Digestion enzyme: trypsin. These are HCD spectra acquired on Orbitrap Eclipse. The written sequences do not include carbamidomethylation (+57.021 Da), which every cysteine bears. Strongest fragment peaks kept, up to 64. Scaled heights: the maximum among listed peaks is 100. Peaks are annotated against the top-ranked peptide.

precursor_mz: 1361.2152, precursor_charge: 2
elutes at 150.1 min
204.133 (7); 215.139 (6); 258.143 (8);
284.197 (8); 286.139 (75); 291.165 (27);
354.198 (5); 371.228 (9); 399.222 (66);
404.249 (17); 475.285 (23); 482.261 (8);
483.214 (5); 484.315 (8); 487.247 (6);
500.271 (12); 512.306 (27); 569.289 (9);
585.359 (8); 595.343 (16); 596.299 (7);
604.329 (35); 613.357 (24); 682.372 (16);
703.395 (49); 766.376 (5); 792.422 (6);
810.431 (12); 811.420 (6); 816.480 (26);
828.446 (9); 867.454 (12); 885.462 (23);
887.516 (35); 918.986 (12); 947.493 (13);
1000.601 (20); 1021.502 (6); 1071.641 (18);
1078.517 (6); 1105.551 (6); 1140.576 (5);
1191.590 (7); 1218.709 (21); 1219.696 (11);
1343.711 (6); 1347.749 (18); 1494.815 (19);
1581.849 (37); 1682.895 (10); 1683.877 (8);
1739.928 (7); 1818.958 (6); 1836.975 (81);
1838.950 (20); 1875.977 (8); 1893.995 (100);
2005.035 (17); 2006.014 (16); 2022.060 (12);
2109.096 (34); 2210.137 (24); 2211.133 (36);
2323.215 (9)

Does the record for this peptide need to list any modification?
Negative.

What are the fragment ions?
y19+: 1893.995
y18+: 1836.975
b3+: 286.139
b4+: 399.222
y7+: 703.395
y15+: 1581.849
y22+ isotope: 2211.133
y9+: 887.516
y6+: 604.329
y21+: 2109.096
b5+: 512.306
y3+: 291.165
y8+: 816.480
y22+: 2210.137
b6+: 613.357
y5+: 475.285
b9+: 885.462
y12+: 1218.709
y10+: 1000.601
y14+: 1494.815
y11+: 1071.641
y13+: 1347.749
y20-NH3+: 2005.035
y4+: 404.249
b7-H2O+: 682.372
b6-H2O+: 595.343
y19++: 947.493
y18++: 918.986
y20+: 2022.060
b8-H2O+: 810.431
b9-H2O+: 867.454
y16+: 1682.895
b8+: 828.446
y23+: 2323.215
a4+: 371.228
a3+: 258.143
a5+: 484.315
y19-H2O+: 1875.977
int GLI: 284.197
a6+: 585.359
y2+: 204.133
y17+: 1739.928
int LT: 215.139
y18-H2O+: 1818.958
b8-NH3+: 811.420
b12+: 1140.576

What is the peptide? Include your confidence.
DGLILTSQGPGTSFEFALAIVEALSGK [99%]